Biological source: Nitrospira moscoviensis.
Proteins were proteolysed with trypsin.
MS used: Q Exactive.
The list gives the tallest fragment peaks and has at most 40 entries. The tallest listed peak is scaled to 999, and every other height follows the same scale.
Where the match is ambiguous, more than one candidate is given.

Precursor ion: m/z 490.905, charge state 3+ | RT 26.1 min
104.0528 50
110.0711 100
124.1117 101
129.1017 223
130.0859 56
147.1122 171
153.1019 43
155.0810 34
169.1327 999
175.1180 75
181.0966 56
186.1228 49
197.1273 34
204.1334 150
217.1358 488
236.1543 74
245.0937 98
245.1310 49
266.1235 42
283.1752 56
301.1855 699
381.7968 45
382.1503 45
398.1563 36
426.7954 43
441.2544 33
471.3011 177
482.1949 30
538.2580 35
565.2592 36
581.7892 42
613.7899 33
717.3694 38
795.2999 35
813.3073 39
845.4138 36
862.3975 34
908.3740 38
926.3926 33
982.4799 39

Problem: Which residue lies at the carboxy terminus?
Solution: Lysine (K).

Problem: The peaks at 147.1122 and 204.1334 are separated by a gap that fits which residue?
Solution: Taking the difference yields 57.0212, in agreement with glycine (G), residue mass 57.0215.

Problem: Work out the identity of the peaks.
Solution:
y1 147.1122
y2 204.1334
y3 301.1855
y7 717.3694
y8 845.4138
y9 982.4799
y10^2+ 565.2592
y11^2+ 613.7899
b2 245.1310
y1-H2O 129.1017
y1-NH3 130.0859
y2-H2O 186.1228
y3-H2O 283.1752
y11-CH4SO^2+ 581.7892
a2 217.1358
int. PG 155.0810
int. PM[Oxidation] 245.0937
int. HQ 266.1235
int. PM[Oxidation]H 382.1503
int. HQTD 482.1949
imm(M) 104.0528
imm(H) 110.0711

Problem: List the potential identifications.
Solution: LMPM[Oxidation]HQTDSLPGK
Est. probability: 99%

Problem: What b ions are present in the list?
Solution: b2.

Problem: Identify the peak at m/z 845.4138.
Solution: You are looking at y8 at m/z 845.4138, which corresponds to the last 8 residues (QTDSLPGK), charge 1+.